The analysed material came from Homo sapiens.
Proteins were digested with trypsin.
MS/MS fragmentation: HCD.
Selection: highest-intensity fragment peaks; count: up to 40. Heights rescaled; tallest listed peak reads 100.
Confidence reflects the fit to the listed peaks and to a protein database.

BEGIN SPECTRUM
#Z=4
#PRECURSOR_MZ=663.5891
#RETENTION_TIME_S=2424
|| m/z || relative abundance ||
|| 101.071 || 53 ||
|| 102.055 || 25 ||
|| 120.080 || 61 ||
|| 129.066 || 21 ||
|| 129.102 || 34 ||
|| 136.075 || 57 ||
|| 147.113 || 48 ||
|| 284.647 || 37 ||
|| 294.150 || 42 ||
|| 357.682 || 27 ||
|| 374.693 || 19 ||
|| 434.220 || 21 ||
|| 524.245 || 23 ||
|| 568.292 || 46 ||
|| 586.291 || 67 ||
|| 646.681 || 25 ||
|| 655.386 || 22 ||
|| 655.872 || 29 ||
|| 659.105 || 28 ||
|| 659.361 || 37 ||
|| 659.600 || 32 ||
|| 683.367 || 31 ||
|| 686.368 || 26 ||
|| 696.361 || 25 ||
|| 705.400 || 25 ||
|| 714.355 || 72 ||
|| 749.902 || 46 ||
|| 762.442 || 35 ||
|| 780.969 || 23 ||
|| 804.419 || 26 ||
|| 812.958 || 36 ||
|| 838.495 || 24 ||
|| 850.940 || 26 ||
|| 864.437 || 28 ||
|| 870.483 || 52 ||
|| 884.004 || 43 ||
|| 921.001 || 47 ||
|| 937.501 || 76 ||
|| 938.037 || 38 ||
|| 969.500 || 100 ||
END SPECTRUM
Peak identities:
m/z 147.113: y1 +K
m/z 294.150: y2 +M[Oxidation]
m/z 524.245: y4 +TE
m/z 655.872: y10++
m/z 705.400: y11++ +V
m/z 812.958: y13++ +TN
m/z 921.001: y15++ +TD
m/z 969.500: y16++ +P
m/z 646.681: y16+++
m/z 586.291: b5
m/z 714.355: b6 +Q
m/z 357.682: b6++
m/z 129.102: y1-H2O
m/z 804.419: y13-NH3++
m/z 568.292: b5-H2O
m/z 284.647: b5-H2O++
m/z 102.055: a1
m/z 659.105: prec-H2O++++
m/z 101.071: Imm-Q
m/z 136.075: Imm-Y
m/z 659.361: prec-H2O++++ isotope
Sequences that fit:
  EARTQQPTDTNVIRYIQLTEM[Oxidation]K (90%)
Modified residues: oxidation on M21
Theoretical neutral mass: 2650.3385 Da
Precursor mass error: -4.2 ppm
Protein match: Tetratricopeptide repeat protein 9A (TTC9, Q92623)
Protein positions: 189-210
Species: Homo sapiens
Order not shown by the fragments: E1-Q5, T8-D9, T10-N11, I13-L18, T19-E20